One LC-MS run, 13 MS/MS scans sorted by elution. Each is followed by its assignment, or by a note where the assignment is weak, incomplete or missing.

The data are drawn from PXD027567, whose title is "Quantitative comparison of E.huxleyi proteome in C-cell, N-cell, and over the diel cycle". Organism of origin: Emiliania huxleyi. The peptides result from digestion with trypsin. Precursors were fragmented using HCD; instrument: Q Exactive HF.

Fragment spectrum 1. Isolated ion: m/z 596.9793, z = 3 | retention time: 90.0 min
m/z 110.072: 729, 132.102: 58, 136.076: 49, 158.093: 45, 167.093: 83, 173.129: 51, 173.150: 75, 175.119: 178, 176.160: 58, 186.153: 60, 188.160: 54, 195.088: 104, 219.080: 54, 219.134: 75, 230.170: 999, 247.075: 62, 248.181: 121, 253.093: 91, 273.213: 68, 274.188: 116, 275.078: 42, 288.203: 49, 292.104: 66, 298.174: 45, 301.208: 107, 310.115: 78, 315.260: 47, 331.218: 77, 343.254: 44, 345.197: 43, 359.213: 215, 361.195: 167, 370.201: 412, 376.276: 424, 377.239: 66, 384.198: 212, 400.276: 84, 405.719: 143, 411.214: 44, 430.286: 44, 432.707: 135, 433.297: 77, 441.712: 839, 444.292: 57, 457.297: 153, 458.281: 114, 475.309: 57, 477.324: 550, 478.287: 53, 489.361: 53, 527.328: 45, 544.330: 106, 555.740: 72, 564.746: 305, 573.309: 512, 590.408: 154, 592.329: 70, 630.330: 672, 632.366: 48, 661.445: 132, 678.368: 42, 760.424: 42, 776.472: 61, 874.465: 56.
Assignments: {"y1+": 376.276, "y2+": 477.324, "y3+": 590.408, "y4+": 661.445, "y5+": 776.472, "b1+": 359.213, "b2+": 458.281, "b3+": 573.309, "b4+": 630.330, "b5++": 384.198, "b6++": 441.712, "b8++": 564.746, "b6-H2O++": 432.707, "b8-H2O++": 555.740, "a1+": 331.218, "a2+": 430.286, "int. GH-CO": 167.093, "int. GH": 195.088, "int. DM-CO": 219.080, "int. DM": 247.075, "int. HD": 253.093, "int. DGH": 310.115, "H immonium": 110.072, "cleaved tag": 230.170}
Match: (tmt)-EVDGHDMDAITK(tmt)
Assignment confidence: 0.99
Modified residues: a TMT 6/10/11-plex tag on the N-terminus and a TMT 6/10/11-plex tag on K12
Chemical formula: C70[13C]8H127N17[15N]2O26S

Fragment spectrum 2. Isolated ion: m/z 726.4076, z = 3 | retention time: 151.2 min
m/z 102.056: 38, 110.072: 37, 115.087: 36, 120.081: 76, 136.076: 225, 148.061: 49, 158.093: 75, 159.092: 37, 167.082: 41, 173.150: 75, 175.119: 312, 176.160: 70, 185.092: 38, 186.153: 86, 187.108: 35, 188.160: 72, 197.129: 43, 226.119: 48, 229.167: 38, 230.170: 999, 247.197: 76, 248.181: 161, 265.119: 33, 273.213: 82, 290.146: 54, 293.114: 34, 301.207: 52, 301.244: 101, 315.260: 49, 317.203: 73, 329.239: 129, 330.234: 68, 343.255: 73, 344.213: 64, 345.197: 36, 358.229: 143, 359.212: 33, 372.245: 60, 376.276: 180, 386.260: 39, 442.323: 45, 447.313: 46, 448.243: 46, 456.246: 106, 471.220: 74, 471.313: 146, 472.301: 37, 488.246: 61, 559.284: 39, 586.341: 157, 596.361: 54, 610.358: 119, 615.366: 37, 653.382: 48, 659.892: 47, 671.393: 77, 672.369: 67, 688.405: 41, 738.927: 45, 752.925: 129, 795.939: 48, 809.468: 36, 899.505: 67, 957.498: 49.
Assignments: {"y1+": 175.119, "y4+": 488.246, "y5+": 559.284, "y6+": 672.369, "y9+": 957.498, "y12++": 795.939, "b1+": 358.229, "b2+": 471.313, "b3+": 586.341, "b4++": 472.301, "b6++": 610.358, "b7++": 659.892, "b8++": 688.405, "b9++": 752.925, "b10++": 809.468, "y1-NH3+": 158.093, "y4-NH3+": 471.220, "a1+": 330.234, "E immonium": 102.056, "F immonium": 120.081, "cleaved tag": 230.170}
Match: (tmt)-QLDK(tmt)FEVGELAPSER with an M+1 precursor
Assignment confidence: 0.99
Modified residues: a TMT 6/10/11-plex tag on the N-terminus and a TMT 6/10/11-plex tag on K4
Chemical formula: C91[13C]8H160N22[15N]2O30

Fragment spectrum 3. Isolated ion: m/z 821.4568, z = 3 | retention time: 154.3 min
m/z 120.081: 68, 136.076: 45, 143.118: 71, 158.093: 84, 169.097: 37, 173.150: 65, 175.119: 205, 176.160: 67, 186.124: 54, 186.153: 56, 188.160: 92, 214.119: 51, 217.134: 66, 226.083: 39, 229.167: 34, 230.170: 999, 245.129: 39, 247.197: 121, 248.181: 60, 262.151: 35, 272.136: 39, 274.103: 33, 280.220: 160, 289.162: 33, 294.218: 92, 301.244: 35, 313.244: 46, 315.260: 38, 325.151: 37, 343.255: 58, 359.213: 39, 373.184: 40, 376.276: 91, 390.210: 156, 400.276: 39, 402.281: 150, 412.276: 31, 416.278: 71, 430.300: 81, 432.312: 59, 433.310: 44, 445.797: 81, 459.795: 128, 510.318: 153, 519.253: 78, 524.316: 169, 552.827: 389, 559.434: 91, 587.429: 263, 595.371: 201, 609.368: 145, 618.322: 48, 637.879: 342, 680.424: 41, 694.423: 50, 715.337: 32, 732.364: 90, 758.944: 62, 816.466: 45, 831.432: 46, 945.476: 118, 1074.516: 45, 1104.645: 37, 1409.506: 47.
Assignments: {"y1+": 175.119, "y2+": 289.162, "y3+": 390.210, "y4+": 519.253, "y5+": 618.322, "y6+": 732.364, "y7+": 831.432, "y8+": 945.476, "y9+": 1074.516, "b1+": 587.429, "b1++": 294.218, "b3++": 416.278, "b4++": 459.795, "b5++": 524.316, "b6+": 1104.645, "b6++": 552.827, "b7++": 609.368, "b8++": 637.879, "b9++": 694.423, "b10++": 758.944, "y1-NH3+": 158.093, "y2-NH3+": 272.136, "y3-NH3+": 373.184, "y6-NH3+": 715.337, "a1+": 559.434, "int. NV-CO": 186.124, "int. NV": 214.119, "int. PF-CO": 217.134, "int. PF": 245.129, "int. SEG": 274.103, "F immonium": 120.081, "cleaved tag": 230.170}
Match: (tmt)-K(tmt)PFSEGLGLENVNVETNR with an M+1 precursor
Assignment confidence: 0.99
Modified residues: a TMT 6/10/11-plex tag on the N-terminus and a TMT 6/10/11-plex tag on K1
Chemical formula: C102[13C]8H179N27[15N]2O34

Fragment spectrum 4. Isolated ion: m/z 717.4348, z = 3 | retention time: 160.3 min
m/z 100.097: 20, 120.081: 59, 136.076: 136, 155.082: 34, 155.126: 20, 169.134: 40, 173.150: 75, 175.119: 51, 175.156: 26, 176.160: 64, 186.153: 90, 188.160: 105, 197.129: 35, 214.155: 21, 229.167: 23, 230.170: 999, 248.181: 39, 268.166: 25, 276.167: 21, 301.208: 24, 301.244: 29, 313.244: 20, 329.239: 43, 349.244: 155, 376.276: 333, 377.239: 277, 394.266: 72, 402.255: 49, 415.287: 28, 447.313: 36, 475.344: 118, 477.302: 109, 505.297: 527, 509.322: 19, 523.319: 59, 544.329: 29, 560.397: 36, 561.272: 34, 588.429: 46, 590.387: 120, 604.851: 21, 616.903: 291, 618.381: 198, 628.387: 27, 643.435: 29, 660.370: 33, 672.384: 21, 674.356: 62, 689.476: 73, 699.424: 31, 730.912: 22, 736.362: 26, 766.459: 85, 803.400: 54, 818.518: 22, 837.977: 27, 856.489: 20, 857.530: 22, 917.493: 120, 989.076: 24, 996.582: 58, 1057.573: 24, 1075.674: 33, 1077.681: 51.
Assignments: {"y1+": 376.276, "y2+": 475.344, "y3+": 588.429, "y4+": 689.476, "y5+": 818.518, "y7++": 616.903, "y10++": 766.459, "b1+": 377.239, "b2+": 505.297, "b3+": 618.381, "b6+": 917.493, "b9++": 730.912, "b11++": 837.977, "a1+": 349.244, "a2+": 477.302, "a3+": 590.387, "int. GK(tmt)": 415.287, "int. GK(tmt)E": 544.329, "F immonium": 120.081, "cleaved tag": 230.170}
Match: (tmt)-FQLPSDGK(tmt)ETLVK(tmt) with an M+1 precursor
Assignment confidence: 0.99
Modified residues: a TMT 6/10/11-plex tag on the N-terminus, a TMT 6/10/11-plex tag on K8 and a TMT 6/10/11-plex tag on K13
Chemical formula: C90[13C]12H168N19[15N]3O27

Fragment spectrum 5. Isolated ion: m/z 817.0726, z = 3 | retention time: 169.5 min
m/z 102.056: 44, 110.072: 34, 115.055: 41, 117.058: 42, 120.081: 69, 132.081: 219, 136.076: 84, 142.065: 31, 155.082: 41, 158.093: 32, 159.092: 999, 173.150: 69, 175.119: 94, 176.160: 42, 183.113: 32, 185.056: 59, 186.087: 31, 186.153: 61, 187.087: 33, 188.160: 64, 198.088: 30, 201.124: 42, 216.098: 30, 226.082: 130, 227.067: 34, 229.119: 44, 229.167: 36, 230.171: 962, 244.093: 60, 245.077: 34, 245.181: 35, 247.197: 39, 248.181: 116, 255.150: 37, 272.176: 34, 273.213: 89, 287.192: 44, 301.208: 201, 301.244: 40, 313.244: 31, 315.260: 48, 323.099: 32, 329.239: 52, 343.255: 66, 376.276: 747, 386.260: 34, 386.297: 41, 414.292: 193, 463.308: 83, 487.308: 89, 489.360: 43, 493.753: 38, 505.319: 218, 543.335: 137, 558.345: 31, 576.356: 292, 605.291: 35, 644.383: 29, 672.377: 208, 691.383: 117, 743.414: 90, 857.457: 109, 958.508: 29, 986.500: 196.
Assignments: {"y1+": 376.276, "y2+": 505.319, "y3+": 576.356, "y4+": 691.383, "b1+": 301.208, "b2+": 414.292, "b3+": 543.335, "b4+": 672.377, "b5+": 743.414, "b6+": 857.457, "b7+": 986.500, "y2-H2O+": 487.308, "y3-H2O+": 558.345, "a1+": 273.213, "a2+": 386.297, "a4+": 644.383, "a7+": 958.508, "int. AN-CO": 158.093, "int. AN": 186.087, "int. LD-CO": 201.124, "int. NE-CO": 216.098, "int. NE-H2O": 226.082, "int. LD": 229.119, "int. NE": 244.093, "E immonium": 102.056, "W immonium": 159.092, "cleaved tag": 230.171}
Match: (tmt)-AIEEANEWLDDNQDAEK(tmt) with an M+1 precursor
Assignment confidence: 0.99
Modified residues: a TMT 6/10/11-plex tag on the N-terminus and a TMT 6/10/11-plex tag on K17
Chemical formula: C99[13C]8H164N24[15N]2O39

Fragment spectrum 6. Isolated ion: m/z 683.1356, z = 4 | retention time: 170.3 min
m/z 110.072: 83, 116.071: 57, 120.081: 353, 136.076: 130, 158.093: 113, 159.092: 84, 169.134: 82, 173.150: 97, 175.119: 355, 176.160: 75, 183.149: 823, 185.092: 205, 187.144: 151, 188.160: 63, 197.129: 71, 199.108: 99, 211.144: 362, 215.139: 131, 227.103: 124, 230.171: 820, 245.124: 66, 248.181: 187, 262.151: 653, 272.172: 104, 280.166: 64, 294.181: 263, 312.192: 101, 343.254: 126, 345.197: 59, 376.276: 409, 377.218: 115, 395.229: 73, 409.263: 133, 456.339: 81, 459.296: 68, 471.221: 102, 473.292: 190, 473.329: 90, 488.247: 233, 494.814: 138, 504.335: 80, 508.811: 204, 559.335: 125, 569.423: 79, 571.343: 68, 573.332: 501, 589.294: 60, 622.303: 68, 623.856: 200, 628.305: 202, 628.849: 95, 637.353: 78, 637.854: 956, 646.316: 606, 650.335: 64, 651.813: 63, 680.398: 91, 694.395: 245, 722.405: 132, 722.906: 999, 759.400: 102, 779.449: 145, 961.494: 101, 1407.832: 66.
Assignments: {"y1+": 175.119, "y2+": 262.151, "y4+": 488.247, "y5+": 589.294, "y6+": 646.316, "y7+": 759.400, "y9+": 961.494, "b3++": 409.263, "b4++": 473.292, "b5++": 508.811, "b6++": 573.332, "b7++": 637.854, "b8++": 694.395, "b9++": 722.906, "b10++": 779.449, "y1-NH3+": 158.093, "y2-NH3+": 245.124, "y4-NH3+": 471.221, "y6-H2O+": 628.305, "b7-H2O++": 628.849, "int. IP-CO": 183.149, "int. LT-CO": 187.144, "int. LT-H2O": 197.129, "int. TP": 199.108, "int. IP": 211.144, "int. LT": 215.139, "int. PE": 227.103, "int. PLT-H2O": 294.181, "int. PLT": 312.192, "cleaved tag": 230.171}
Match: (tmt)-TK(tmt)EQAEELGIPLTTLGTPESR with an M+1 precursor
Assignment confidence: 0.99
Modified residues: a TMT 6/10/11-plex tag on the N-terminus and a TMT 6/10/11-plex tag on K2
Chemical formula: C113[13C]8H204N28[15N]2O40

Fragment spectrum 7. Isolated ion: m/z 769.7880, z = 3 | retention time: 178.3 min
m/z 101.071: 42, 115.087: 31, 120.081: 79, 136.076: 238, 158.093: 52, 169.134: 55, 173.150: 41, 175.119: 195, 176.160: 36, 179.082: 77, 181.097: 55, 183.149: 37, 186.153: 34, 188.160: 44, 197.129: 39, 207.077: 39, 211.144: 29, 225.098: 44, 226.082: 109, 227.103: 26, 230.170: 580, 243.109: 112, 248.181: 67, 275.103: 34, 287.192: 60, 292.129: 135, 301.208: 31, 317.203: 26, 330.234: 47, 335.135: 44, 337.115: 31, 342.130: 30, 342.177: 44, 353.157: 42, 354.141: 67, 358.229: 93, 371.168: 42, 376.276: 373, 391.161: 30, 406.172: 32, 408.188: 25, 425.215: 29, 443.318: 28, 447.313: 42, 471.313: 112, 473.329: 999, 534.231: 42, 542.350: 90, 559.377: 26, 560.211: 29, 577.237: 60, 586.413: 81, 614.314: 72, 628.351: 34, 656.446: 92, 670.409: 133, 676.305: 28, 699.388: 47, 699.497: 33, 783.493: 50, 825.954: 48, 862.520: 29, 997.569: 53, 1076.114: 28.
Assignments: {"y1+": 175.119, "y6+": 656.446, "y9+": 997.569, "b1+": 287.192, "b2+": 358.229, "b3+": 471.313, "b4+": 542.350, "b5+": 670.409, "b6+": 783.493, "b14++": 825.954, "y1-NH3+": 158.093, "a2+": 330.234, "a3+": 443.318, "Q immonium": 101.071, "cleaved tag": 230.170}
Match: (tmt)-GALAQLPVSSRPEDVVLAVR with an M+1 precursor
Assignment confidence: 0.90
Modified residues: a TMT 6/10/11-plex tag on the N-terminus
Chemical formula: C99[13C]4H177N28[15N]O30

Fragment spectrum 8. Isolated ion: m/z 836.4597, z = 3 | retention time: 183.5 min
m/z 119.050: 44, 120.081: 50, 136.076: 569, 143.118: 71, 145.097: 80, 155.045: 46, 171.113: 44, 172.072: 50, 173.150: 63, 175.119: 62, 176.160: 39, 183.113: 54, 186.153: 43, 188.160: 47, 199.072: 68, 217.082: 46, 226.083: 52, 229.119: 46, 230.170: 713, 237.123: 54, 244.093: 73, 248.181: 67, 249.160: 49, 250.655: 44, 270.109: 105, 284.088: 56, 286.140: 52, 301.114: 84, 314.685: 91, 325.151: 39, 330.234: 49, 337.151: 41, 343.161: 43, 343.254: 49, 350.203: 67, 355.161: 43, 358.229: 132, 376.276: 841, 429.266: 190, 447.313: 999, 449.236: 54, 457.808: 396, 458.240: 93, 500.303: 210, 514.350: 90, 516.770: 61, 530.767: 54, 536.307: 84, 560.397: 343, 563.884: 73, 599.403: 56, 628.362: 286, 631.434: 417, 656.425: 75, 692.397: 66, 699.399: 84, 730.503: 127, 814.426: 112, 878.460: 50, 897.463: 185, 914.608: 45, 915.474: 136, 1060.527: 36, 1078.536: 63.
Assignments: {"y1+": 376.276, "y2+": 447.313, "y3+": 560.397, "y4+": 631.434, "y5+": 730.503, "b1+": 358.229, "b2+": 429.266, "b3+": 500.303, "b4+": 628.362, "b5+": 699.399, "b6+": 814.426, "b7+": 915.474, "b8+": 1078.536, "b7-H2O+": 897.463, "b8-H2O+": 1060.527, "a1+": 330.234, "int. GL-CO": 143.118, "int. GL": 171.113, "int. GN": 172.072, "int. DT-H2O": 199.072, "int. DT": 217.082, "int. NE-H2O": 226.083, "int. ID": 229.119, "int. NE": 244.093, "int. IDG": 286.140, "int. GNE": 301.114, "int. NEV-H2O": 325.151, "int. NEV": 343.161, "Y immonium": 136.076, "cleaved tag": 230.170}
Match: (tmt)-QAAQADTYIDGLGNEVAIAK(tmt) with an M+1 precursor
Assignment confidence: 0.99
Modified residues: a TMT 6/10/11-plex tag on the N-terminus and a TMT 6/10/11-plex tag on K20
Chemical formula: C104[13C]8H182N26[15N]2O36

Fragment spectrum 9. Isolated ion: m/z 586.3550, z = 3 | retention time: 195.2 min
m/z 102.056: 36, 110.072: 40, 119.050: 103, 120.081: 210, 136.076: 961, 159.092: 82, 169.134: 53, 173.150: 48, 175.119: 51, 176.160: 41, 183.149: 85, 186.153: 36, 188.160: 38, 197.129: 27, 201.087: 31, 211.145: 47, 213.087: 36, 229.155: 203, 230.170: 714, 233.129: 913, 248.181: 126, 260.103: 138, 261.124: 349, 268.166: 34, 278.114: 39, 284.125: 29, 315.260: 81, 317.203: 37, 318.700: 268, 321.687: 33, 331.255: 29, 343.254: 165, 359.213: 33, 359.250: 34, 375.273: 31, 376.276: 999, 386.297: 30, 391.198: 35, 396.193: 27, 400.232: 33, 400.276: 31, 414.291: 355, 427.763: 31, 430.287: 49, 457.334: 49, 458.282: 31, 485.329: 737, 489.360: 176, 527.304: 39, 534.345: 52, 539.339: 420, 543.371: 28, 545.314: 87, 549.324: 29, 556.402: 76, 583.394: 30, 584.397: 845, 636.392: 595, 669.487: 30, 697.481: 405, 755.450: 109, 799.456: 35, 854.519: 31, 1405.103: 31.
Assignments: {"y1+": 376.276, "y2+": 539.339, "y3+": 636.392, "y3++": 318.700, "y4+": 799.456, "y4++": 400.232, "b1+": 343.254, "b2+": 414.291, "b3+": 485.329, "b4+": 584.397, "b5+": 697.481, "y1-NH3+": 359.250, "a1+": 315.260, "a2+": 386.297, "a3+": 457.334, "a4+": 556.402, "a5+": 669.487, "int. IP-CO": 183.149, "int. IP": 211.145, "int. PY-CO": 233.129, "int. PY": 261.124, "Y immonium": 136.076, "cleaved tag": 230.170}
Match: (tmt)-IAAVIPYYPYK(tmt) with an M+1 precursor
Assignment confidence: 0.99
Modified residues: a TMT 6/10/11-plex tag on the N-terminus and a TMT 6/10/11-plex tag on K11
Chemical formula: C82[13C]8H136N14[15N]2O19

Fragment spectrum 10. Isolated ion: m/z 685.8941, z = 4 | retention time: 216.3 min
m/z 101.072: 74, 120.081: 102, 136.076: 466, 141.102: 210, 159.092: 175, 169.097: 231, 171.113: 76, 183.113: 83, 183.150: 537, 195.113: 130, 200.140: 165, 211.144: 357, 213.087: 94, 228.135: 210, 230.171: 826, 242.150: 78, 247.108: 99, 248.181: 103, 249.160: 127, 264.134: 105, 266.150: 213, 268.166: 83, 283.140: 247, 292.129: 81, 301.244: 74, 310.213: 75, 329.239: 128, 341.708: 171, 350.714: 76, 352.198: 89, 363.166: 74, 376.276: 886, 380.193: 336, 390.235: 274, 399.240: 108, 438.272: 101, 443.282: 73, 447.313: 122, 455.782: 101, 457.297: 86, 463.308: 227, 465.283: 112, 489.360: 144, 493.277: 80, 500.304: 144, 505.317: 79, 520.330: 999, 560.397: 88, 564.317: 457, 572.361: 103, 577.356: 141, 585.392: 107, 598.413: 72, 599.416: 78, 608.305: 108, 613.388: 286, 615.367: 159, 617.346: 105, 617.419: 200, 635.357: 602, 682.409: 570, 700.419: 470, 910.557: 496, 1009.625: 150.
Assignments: {"y1+": 376.276, "y2+": 463.308, "y3+": 520.330, "y4+": 635.357, "y9++": 564.317, "b1+": 329.239, "b2+": 443.282, "b3+": 500.304, "b4+": 613.388, "b5+": 700.419, "b7+": 910.557, "b8+": 1009.625, "y4-H2O+": 617.346, "b5-H2O+": 682.409, "a1+": 301.244, "a4+": 585.392, "int. AP-CO": 141.102, "int. AP": 169.097, "int. GL": 171.113, "int. PL-CO": 183.150, "int. PP": 195.113, "int. VQ-CO": 200.140, "int. PL": 211.144, "int. VQ": 228.135, "int. IGA": 242.150, "int. QY-CO": 264.134, "int. APP": 266.150, "int. PAN": 283.140, "int. QY": 292.129, "int. PLV": 310.213, "int. PPAN": 380.193, "int. PLVQ": 438.272, "int. PPANI": 493.277, "int. PPANID": 608.305, "Q immonium": 101.072, "Y immonium": 136.076, "cleaved tag": 230.171}
Match: (tmt)-VNGLSPLVQYIGAAPPANIDGSK(tmt) with an M+1 precursor
Assignment confidence: 0.99
Modified residues: a TMT 6/10/11-plex tag on the N-terminus and a TMT 6/10/11-plex tag on K23
Chemical formula: C118[13C]8H205N29[15N]2O36

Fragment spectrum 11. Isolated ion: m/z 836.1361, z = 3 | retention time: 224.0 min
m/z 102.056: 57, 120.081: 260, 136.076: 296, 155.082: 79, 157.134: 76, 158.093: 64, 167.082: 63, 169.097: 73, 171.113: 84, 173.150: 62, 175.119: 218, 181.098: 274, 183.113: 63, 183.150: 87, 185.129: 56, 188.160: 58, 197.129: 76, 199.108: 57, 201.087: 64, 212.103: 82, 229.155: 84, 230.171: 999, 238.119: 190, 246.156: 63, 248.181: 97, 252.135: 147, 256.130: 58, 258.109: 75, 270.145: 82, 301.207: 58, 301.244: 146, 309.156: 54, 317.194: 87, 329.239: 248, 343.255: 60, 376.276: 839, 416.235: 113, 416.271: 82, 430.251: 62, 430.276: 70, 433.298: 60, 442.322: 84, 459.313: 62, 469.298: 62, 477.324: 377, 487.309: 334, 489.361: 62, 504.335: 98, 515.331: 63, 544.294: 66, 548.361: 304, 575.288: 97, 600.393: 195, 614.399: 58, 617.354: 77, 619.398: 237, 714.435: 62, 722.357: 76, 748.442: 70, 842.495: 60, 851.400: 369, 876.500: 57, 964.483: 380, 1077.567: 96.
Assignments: {"y1+": 376.276, "y2+": 477.324, "y3+": 548.361, "y4+": 619.398, "y5+": 748.442, "y6+": 876.500, "b3+": 575.288, "b4+": 722.357, "b5+": 851.400, "b6+": 964.483, "b7+": 1077.567, "y2-H2O+": 459.313, "int. GPT-H2O": 238.119, "int. PTA-H2O": 252.135, "int. GPT": 256.130, "int. PTA": 270.145, "E immonium": 102.056, "F immonium": 120.081, "cleaved tag": 230.171}
Match: (tmt)-DTEFELILGPTAIQEAATK(tmt) with an M+1 precursor
Assignment confidence: 0.99
Modified residues: a TMT 6/10/11-plex tag on the N-terminus and a TMT 6/10/11-plex tag on K19
Chemical formula: C107[13C]8H187N23[15N]2O36

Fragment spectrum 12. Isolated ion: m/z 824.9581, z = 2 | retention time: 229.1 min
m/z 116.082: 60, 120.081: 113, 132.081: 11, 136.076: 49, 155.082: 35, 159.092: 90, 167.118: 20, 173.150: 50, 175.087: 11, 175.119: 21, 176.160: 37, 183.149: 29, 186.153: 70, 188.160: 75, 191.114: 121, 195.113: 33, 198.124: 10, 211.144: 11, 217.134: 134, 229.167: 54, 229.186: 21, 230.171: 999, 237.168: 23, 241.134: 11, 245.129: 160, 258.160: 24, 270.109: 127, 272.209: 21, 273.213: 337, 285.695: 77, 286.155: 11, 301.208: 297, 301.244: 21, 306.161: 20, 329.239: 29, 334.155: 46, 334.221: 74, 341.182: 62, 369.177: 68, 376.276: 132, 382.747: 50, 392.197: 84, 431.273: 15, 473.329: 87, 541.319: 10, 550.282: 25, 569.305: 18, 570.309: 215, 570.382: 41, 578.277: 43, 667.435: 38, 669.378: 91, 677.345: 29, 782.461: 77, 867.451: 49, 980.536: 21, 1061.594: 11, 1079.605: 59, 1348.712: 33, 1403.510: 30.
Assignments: {"y1+": 175.119, "y6+": 867.451, "y7+": 980.536, "y8+": 1079.605, "y11+": 1348.712, "b1+": 301.208, "b4+": 570.309, "b5+": 669.378, "b6+": 782.461, "a1+": 273.213, "int. PGD": 270.109, "int. PGDV": 369.177, "int. PFF": 392.197, "F immonium": 120.081, "W immonium": 159.092, "cleaved tag": 230.171}
Match: (tmt)-APGDVIPFFW(ox)VR
Assignment confidence: 0.25
Close rivals: (tmt)-APGDVIP(ox)FFWVR (prob. 0.10)
These differ only in where the modification sits.

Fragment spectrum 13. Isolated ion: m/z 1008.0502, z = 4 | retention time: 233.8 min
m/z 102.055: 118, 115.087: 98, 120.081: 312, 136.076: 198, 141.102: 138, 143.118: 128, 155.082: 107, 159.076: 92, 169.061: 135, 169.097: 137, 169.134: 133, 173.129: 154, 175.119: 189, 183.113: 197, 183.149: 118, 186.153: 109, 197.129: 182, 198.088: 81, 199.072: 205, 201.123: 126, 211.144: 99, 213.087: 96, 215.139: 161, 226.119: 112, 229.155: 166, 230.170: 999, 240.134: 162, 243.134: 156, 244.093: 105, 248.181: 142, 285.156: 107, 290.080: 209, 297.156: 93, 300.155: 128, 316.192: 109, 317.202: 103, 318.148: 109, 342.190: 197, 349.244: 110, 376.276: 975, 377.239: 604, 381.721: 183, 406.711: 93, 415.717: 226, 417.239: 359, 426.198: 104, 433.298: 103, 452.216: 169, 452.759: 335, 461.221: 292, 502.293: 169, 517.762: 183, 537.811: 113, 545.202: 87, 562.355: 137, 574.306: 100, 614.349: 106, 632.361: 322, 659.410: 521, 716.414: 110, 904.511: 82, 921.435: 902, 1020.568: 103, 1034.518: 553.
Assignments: {"y1+": 376.276, "y2+": 562.355, "y3+": 659.410, "y16++": 1020.568, "b1+": 377.239, "b4+": 632.361, "b6+": 921.435, "b7+": 1034.518, "b4-H2O+": 614.349, "a1+": 349.244, "int. EGG": 244.093, "int. ING": 285.156, "int. IEG": 300.155, "int. PGTC(cam)E": 545.202, "E immonium": 102.055, "F immonium": 120.081, "cleaved tag": 230.170}
Match: (tmt)-FPGTC(cam)EIIEGGLSINGLPVTLSATRDPTEIPWK(tmt) with an M+2 precursor
Assignment confidence: 0.85
Modified residues: a TMT 6/10/11-plex tag on the N-terminus, carbamidomethylation on C5 and a TMT 6/10/11-plex tag on K33
Chemical formula: C176[13C]8H294N42[15N]2O54S